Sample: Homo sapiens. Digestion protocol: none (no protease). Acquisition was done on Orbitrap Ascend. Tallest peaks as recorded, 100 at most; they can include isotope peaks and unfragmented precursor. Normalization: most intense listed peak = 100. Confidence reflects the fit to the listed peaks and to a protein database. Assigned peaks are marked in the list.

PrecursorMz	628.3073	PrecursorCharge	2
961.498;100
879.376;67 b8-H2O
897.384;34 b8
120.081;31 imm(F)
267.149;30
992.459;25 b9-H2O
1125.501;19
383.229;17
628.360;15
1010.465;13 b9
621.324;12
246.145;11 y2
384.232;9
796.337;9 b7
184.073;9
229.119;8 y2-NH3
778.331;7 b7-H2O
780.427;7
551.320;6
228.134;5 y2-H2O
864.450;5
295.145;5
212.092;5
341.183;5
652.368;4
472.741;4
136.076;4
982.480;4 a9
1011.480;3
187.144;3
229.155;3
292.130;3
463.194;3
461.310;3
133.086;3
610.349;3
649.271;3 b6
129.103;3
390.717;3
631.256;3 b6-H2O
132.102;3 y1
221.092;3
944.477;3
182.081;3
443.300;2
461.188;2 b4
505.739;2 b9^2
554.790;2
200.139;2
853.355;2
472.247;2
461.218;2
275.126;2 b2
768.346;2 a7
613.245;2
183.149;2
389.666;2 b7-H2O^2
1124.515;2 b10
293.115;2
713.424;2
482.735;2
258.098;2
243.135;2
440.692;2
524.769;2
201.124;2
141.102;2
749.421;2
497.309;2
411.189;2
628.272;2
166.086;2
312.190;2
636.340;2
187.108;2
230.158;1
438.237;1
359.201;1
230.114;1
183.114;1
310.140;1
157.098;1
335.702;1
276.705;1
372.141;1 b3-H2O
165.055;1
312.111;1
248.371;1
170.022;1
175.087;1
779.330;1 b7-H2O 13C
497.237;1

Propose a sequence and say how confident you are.
HHDASTFTINI 99%
Further peaks fit a co-eluting peptide: FFPDKPITQY (2+, m/z 628.32): y1 182.081, b2 295.145, y2 310.140, y3 411.189, y5 621.324, y6 749.421, y7 864.450, y8 961.498